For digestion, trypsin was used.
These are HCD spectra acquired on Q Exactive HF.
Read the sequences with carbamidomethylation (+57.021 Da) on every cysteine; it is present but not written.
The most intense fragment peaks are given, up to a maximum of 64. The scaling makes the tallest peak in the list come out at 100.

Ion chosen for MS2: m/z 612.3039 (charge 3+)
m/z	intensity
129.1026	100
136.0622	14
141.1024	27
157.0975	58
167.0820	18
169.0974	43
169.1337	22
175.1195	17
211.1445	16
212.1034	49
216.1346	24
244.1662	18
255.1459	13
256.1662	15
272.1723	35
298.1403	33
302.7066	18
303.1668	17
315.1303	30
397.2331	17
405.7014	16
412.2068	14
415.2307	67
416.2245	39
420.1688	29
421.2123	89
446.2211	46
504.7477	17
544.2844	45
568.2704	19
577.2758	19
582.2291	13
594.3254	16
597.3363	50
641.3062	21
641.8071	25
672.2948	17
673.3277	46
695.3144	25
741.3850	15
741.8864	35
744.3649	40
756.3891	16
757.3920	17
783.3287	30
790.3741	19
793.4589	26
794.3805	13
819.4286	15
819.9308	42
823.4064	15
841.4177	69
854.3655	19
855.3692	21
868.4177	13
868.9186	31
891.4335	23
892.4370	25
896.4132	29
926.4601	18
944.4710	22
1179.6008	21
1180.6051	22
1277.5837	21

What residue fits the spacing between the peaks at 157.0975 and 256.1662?
The gap amounts to 99.0687; the matching residue is valine (V) at residue mass 99.0684.

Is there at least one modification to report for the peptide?
Yes. To report: phosphorylation on S14.

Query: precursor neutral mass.
In daltons, 1833.890, from (m/z − 1.00728) × 3.

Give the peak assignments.
415.23 -> y4, 582.23 -> y5 +S(ph), 695.31 -> y6 +L, 794.38 -> y7 +V, 891.43 -> y8 +P, 446.22 -> y8++, 1277.58 -> y12, 790.37 -> y15++ +SSK, 868.42 -> y17++ +GV, 157.10 -> b2 +VG, 256.17 -> b3 +V, 944.47 -> b10, 597.34 -> y6-H3PO4, 793.46 -> y8-H3PO4, 397.23 -> y8-H3PO4++, 1179.60 -> y12-H3PO4, 741.39 -> y15-H3PO4++, 819.43 -> y17-H3PO4++, 926.46 -> b10-H2O, 129.10 -> a2, 303.17 -> SSK internal, 892.44 -> y8 iso1, 1180.61 -> y12-H3PO4 iso1

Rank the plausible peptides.
VGVSSKPDSSPVLS(ph)PGNK
Probability: 99%

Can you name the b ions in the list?
b2, b3 and b10.

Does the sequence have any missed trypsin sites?
Missed cleavages: none.

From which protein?
Misshapen-like kinase 1 (MINK1, Q8N4C8), residues 769 to 786.